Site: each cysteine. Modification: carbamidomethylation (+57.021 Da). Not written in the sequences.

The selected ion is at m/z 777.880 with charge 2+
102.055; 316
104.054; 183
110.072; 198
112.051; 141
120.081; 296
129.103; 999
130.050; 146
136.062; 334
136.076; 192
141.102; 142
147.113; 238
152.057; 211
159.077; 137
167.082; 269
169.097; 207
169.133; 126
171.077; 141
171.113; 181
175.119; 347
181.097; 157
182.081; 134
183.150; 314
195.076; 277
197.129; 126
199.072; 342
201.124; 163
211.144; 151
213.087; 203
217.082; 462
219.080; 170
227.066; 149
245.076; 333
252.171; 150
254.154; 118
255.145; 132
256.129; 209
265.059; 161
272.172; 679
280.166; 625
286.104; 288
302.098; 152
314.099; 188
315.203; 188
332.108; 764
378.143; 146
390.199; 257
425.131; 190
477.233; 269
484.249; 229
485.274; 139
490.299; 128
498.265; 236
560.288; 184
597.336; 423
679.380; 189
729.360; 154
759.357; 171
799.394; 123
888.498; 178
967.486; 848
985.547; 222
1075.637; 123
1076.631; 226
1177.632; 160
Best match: IPS(+79.97)PLPASDVPEPR
Confidence in the match: 0.99
Could also be: none
Modifications: phosphorylation on S3 | Theoretical neutral mass: 1553.7491 Da | Matched intensity: 32% | Backbone bonds with an ion: 8 of 13 | Source protein: Uncharacterized protein (NCU01944, Q7SDZ2) | Taxon: Neurospora crassa
Marked peaks: y1+ = 175.119, y2+ = 272.172, y4+ = 498.265, y5+ = 597.336, y7+ = 799.394, y9+ = 967.486, y9++ = 484.249, y11+ = 1177.632, b2+ = 211.144, b3+ = 378.143, y2-NH3+ = 255.145, b3-H3PO4+ = 280.166, b5-H3PO4+ = 490.299, a2+ = 183.150, int. PAS = 256.129, E immonium = 102.055

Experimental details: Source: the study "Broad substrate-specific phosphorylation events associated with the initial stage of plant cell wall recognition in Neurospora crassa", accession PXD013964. This one is from Neurospora crassa. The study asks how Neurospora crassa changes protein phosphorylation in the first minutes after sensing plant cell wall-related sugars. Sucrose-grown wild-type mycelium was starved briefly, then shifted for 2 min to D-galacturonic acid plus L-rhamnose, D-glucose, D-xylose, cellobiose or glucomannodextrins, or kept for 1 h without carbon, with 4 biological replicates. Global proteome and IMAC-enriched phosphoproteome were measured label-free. Peptides were generated by digestion with trypsin. Measured on Q Exactive.